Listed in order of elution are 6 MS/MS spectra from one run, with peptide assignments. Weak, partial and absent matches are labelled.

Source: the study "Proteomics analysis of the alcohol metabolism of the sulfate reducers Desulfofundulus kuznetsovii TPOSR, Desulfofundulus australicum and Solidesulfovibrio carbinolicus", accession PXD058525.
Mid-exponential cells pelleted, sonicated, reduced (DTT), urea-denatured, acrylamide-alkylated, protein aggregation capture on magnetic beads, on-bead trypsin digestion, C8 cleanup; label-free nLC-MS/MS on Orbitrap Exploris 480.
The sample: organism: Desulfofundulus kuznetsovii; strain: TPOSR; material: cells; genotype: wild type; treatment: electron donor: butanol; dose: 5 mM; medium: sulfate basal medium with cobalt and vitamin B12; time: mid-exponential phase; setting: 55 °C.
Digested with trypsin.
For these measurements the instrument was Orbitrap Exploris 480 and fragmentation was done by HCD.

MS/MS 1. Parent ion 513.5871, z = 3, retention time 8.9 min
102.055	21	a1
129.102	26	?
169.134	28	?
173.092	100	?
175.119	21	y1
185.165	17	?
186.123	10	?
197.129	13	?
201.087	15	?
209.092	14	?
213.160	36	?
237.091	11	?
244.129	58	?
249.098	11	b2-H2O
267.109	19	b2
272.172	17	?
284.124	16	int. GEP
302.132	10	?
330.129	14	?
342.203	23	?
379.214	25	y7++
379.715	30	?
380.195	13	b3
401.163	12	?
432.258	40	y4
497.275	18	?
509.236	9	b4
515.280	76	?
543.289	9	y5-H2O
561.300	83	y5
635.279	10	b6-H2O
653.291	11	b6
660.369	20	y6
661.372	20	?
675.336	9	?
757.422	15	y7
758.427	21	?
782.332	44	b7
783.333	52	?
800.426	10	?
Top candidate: EHLESGEPVEGTVR
Confidence in the match: 0.99
Calculated monoisotopic mass: 1537.7372 Da

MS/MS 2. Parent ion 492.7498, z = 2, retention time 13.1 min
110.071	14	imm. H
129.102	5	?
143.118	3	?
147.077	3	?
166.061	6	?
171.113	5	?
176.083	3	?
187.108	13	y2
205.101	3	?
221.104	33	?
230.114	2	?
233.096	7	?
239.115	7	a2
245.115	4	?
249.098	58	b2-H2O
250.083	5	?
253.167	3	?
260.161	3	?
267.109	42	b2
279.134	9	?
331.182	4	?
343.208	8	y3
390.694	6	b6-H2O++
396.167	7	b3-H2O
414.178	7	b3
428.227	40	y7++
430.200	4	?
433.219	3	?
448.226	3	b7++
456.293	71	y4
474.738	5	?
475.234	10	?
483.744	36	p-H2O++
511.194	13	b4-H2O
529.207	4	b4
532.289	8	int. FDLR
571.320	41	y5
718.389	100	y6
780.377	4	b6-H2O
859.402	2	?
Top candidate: EHFDLRPA
Confidence in the match: 0.99
Calculated monoisotopic mass: 983.4825 Da

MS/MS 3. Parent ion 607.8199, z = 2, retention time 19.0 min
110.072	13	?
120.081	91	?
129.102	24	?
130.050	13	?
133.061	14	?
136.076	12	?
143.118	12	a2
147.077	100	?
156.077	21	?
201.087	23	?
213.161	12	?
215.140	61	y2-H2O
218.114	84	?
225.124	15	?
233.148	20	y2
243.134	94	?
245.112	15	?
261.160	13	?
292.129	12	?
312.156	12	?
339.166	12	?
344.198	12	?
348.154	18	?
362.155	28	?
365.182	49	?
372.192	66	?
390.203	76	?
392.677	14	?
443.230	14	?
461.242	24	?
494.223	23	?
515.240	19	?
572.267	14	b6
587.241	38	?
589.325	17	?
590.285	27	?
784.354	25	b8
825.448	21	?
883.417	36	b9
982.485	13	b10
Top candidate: VAAESNPDVVIT
Confidence in the match: 0.80

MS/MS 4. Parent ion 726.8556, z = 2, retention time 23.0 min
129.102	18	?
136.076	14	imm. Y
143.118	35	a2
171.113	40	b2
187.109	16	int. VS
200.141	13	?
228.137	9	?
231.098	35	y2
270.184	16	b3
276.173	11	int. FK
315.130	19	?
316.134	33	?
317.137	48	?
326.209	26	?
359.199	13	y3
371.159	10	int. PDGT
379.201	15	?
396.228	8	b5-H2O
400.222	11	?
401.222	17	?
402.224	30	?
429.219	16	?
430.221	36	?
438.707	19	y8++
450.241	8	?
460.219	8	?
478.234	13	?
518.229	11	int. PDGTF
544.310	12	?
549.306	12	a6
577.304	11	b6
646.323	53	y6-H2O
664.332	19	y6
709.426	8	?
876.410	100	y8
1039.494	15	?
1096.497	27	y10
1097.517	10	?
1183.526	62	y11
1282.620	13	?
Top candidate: GIVSGYPDGTFKPD
Confidence in the match: 0.99
Calculated monoisotopic mass: 1451.6933 Da

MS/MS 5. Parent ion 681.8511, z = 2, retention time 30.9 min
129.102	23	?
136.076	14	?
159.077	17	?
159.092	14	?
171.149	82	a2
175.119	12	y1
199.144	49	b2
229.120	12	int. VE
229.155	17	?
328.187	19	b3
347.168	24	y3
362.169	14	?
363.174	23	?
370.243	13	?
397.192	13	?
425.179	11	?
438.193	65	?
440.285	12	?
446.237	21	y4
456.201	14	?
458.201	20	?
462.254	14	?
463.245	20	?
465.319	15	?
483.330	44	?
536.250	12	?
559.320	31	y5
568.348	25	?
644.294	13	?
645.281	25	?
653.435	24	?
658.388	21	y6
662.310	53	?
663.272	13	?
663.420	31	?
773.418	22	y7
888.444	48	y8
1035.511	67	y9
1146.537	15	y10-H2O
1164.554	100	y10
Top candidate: VVEFDDVLVGDR
Confidence in the match: 0.99
Calculated monoisotopic mass: 1361.6827 Da

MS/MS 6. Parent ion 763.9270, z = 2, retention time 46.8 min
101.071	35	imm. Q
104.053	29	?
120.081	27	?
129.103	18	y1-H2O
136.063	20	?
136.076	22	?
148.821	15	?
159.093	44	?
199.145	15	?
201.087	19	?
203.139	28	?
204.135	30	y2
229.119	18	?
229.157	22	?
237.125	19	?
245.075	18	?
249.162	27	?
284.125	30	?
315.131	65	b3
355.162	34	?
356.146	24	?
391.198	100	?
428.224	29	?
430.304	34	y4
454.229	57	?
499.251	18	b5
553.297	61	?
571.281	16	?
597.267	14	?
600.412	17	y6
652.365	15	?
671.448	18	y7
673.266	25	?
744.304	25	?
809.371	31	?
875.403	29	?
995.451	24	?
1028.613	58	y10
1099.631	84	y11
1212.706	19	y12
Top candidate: ADQLAEEVAAVIIGK
Confidence in the match: 0.99
Calculated monoisotopic mass: 1525.8352 Da